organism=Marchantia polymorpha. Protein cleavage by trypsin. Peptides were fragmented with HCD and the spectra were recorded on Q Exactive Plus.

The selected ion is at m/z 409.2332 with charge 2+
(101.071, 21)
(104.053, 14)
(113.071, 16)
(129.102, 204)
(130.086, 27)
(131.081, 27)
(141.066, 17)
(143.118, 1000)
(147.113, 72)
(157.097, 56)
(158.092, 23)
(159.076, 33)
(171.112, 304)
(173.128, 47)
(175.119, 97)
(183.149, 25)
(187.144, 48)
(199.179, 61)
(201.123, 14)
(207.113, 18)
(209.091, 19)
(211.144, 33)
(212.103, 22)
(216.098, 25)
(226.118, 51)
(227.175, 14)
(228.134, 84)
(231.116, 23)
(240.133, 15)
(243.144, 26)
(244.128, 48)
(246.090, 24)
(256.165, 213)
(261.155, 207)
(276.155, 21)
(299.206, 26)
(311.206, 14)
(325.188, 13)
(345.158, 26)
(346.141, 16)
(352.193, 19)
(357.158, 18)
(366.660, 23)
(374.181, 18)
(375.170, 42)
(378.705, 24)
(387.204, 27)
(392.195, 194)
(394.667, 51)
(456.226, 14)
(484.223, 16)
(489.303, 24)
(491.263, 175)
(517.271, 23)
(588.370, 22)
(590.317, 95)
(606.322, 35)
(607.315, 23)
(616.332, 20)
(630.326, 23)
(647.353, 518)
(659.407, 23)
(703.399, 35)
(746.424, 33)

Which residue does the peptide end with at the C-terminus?
K = lysine.

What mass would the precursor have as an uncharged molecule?
Multiplying (m/z − 1.00728) by 2 gives a neutral mass of 816.452 Da.

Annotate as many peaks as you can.
  104.05 immonium M
  129.10 y(1)-H2O
  130.09 y(1)-NH3
  143.12 a(2)
  147.11 y(1)
  157.10 internal-VG
  171.11 b(2)
  228.13 b(3)
  231.12 internal-VM
  243.14 y(2)-H2O
  244.13 y(2)-NH3
  246.09 internal-MN
  256.17 internal-VGV
  261.16 y(2)
  345.16 internal-VMN
  375.17 y(3)-NH3
  387.20 internal-GVVM
  392.20 y(3)
  491.26 y(4)
  630.33 y(6)-NH3
  647.35 y(6)
  746.42 y(7)

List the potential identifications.
* AVGVVMNK	near certain, 99%

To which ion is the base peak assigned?
At m/z 143.118: a(2), corresponding to the first 2 residues (AV), charge 1+, minus CO.

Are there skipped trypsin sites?
There are none.

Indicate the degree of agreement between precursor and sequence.
The theoretical value, m/z 409.2337, yields a relative error of -1.1 ppm.